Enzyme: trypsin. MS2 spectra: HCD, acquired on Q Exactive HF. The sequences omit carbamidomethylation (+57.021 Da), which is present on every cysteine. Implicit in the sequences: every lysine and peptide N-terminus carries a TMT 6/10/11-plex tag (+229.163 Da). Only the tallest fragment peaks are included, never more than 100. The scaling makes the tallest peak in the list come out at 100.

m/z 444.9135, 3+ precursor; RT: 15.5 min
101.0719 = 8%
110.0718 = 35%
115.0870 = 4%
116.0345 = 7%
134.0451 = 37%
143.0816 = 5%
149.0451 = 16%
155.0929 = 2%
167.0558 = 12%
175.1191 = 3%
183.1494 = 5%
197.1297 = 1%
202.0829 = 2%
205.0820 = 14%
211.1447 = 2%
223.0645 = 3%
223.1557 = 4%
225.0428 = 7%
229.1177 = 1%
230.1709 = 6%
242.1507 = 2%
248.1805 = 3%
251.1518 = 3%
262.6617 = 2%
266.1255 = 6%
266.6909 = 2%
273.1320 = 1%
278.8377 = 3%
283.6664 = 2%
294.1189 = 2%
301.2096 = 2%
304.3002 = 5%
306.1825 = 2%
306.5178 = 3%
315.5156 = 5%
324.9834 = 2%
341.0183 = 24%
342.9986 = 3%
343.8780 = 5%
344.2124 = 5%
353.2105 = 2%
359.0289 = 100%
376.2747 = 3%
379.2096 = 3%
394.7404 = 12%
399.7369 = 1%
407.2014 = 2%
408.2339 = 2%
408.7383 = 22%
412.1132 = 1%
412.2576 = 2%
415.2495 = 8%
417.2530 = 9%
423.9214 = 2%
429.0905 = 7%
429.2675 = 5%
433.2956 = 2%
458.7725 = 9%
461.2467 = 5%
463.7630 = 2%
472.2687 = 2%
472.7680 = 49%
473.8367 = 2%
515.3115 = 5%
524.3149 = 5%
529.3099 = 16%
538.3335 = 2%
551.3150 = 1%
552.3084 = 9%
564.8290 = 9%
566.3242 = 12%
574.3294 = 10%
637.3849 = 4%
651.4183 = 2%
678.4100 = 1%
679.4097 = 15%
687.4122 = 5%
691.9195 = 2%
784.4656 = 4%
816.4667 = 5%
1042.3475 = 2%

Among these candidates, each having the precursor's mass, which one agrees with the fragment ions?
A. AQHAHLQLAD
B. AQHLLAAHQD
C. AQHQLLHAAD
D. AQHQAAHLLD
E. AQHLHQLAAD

E (AQHLHQLAAD). The b and y ion matches total 7 for A, 6 for B, 8 for C, 5 for D and 12 for E.

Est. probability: 0.99
Fragment matches: [(472.7680, "b6 2+"), (134.0451, "y1"), (110.0718, "immonium H"), (408.7383, "b5 2+"), (529.3099, "b7 2+"), (679.4097, "b4"), (205.0820, "y2"), (566.3242, "b3"), (564.8290, "b8 2+"), (101.0719, "immonium Q"), (116.0345, "y1-H2O"), (230.1709, "whole tag"), (816.4667, "b5"), (429.2675, "b2"), (379.2096, "int. QHL"), (301.2096, "b1"), (538.3335, "a3"), (651.4183, "a4"), (463.7630, "b6-H2O 2+"), (283.6664, "b3 2+"), (399.7369, "b5-H2O 2+")]